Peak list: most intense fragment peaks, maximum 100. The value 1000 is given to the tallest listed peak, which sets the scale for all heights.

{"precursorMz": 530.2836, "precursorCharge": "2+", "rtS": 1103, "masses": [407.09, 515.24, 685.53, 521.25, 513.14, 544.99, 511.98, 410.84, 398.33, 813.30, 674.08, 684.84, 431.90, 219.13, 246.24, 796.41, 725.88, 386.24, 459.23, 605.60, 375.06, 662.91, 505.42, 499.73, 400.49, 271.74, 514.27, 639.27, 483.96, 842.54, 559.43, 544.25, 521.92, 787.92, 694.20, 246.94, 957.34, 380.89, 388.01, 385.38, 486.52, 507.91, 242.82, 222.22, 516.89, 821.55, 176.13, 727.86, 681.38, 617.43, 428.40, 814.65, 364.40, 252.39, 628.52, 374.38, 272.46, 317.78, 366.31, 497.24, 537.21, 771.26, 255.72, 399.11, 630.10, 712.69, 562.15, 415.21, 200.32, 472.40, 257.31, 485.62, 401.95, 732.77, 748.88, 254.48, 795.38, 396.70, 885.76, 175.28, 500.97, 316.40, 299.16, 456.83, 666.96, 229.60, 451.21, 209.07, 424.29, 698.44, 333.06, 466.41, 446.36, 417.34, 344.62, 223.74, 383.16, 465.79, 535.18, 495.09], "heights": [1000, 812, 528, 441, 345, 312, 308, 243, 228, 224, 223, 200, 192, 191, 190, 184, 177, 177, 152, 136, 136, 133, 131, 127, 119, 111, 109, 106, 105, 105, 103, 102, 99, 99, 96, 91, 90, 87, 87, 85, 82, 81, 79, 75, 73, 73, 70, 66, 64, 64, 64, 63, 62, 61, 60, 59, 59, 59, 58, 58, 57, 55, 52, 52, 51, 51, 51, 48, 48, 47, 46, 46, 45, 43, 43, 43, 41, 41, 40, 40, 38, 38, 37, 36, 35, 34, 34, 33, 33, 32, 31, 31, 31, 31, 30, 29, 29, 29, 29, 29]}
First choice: FVQGIENPR
Certainty: 0.99
Elemental formula: C47H74N14O14
Calculated mass: 1058.5509 Da
Mass error: +1.7 ppm
Bond coverage: 4 of 8
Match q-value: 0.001
From protein: Phosphate acyltransferase (plsX, A0A2T5IAE9)
Location: 169-177
Neutral mass: 1058.553 Da
Order not fixed by the main ion series: F1-V2, G4-I5, N7-R9
Fragment annotation: 219.13 = a2; 246.94 = b2; 375.06 = b3; 386.24 = y3; 407.09 = y7++; 515.24 = y4; 521.25 = parent-H2O++; 544.99 = b5; 674.08 = b6; 685.53 = y6; 771.26 = b7-NH3; 795.38 = y7-H2O; 813.30 = y7

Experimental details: Sample organism: Trichococcus patagoniensis. Sample conditions: strain: DSM 18806T; material: cells; treatment: growth at 0 °C; extract: French press lysate, in-gel tryptic digest; fraction: gel slice c. The peptides result from digestion with trypsin. How were the spectra acquired? On LTQ Orbitrap, using CID. Fragment m/z values are accurate only to about 0.5.